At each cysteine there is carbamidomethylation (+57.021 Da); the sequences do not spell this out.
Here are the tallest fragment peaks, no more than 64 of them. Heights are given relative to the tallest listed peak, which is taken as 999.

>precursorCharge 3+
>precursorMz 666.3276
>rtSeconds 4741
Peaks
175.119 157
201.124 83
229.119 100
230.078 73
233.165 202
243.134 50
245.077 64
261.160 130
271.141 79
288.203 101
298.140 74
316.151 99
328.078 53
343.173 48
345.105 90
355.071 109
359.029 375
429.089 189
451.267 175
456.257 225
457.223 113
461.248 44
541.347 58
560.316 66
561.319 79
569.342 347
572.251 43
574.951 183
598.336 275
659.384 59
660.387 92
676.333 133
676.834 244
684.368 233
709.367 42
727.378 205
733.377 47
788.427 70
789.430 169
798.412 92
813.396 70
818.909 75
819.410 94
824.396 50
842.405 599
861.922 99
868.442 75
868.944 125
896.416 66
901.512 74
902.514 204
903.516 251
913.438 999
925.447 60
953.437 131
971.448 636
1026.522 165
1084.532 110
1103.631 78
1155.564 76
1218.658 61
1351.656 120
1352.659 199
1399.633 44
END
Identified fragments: y1 +R = 175.12, y2 +L = 288.20, y3 +Y = 451.27, y4 +F = 598.34, y5 +E = 727.38, y6 +D = 842.41, y7 +E = 971.45, y8 +L = 1084.53, b3 +RGE = 343.17, b4 +I = 456.26, b5 +I = 569.34, b6 +D = 684.37, b7 +N = 798.41, b8 +D = 913.44, b8^2 = 457.22, b9 +L = 1026.52, b10 +E = 1155.56, b12 +DE = 1399.63, y5-H2O = 709.37, y6-H2O = 824.40, y7-H2O = 953.44, b8-NH3 = 896.42, a5 = 541.35, internal DN = 230.08, internal EI = 243.13, internal ED = 245.08, internal DND = 345.11
Candidate sequences:
* RGEIIDNDLEDEFYLR | 0.99
Elemental formula: C87H133N23O31 | Monoisotopic mass: 1995.9538 Da | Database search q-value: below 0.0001 | Residues the ladder does not order: R1-E3
Likely co-fragmented peptide: IDSILEVVQTGR, charge 2, m/z 665.37; its peaks: b2 = 229.12, b3 = 316.15, y4 = 461.25, y5 = 560.32, y6 = 659.38, y7 = 788.43, y8 = 901.51

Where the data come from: The sample material stems from Cricetulus griseus. The digestion used trypsin. Instrument: Orbitrap Eclipse, HCD.